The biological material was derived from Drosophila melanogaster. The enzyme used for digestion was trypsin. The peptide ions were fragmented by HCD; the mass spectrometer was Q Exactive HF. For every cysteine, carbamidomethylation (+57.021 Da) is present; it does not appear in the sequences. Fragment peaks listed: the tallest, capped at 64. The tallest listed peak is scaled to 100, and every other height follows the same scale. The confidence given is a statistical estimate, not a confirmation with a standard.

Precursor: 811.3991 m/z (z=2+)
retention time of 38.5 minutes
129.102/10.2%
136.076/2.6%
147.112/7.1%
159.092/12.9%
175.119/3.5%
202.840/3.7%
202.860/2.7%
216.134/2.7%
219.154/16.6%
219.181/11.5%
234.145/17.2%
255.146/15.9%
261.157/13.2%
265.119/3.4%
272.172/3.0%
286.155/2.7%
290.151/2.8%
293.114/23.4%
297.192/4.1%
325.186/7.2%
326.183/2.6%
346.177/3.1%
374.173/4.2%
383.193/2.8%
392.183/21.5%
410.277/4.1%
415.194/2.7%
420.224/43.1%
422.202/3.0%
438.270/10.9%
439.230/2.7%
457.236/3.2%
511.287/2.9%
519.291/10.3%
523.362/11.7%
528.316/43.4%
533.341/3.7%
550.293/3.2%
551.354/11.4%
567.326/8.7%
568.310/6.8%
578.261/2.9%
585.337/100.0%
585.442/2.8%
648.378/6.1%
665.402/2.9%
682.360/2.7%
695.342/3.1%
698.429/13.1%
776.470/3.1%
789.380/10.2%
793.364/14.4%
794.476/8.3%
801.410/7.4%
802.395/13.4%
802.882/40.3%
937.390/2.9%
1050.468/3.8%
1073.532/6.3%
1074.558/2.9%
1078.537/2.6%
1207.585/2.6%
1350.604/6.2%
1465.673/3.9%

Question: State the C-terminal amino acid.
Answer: R = arginine.

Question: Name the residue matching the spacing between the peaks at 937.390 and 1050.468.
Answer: The step is 113.078; leucine or isoleucine (L/I) has residue mass 113.084 and matches it.

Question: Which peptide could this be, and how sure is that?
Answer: REEEETYITQAPR, probability 99%

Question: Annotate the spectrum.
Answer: 802.88 = p-17(2+) | 255.15 = y2-17 | 802.40 = p-18(2+) | 1350.60 = b11 | 1465.67 = y12 | 1050.47 = b8 | 175.12 = y1 | 272.17 = y2 | 937.39 = b7 | 286.16 = b2 | 415.19 = b3 | 326.18 = y3-17 | 1207.59 = y10 | 136.08 = imm Y | 1078.54 = y9

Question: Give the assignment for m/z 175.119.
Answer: The ion at m/z 175.119 is y1, corresponding to the last residue (R), charge 1+.

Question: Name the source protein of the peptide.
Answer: Titin (sls, Q9I7U4), residues 1013 to 1025.

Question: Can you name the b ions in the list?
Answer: b2, b3, b7, b8 and b11.

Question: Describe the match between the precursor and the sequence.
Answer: From the calculated m/z, 811.3945, an error of +5.7 ppm follows.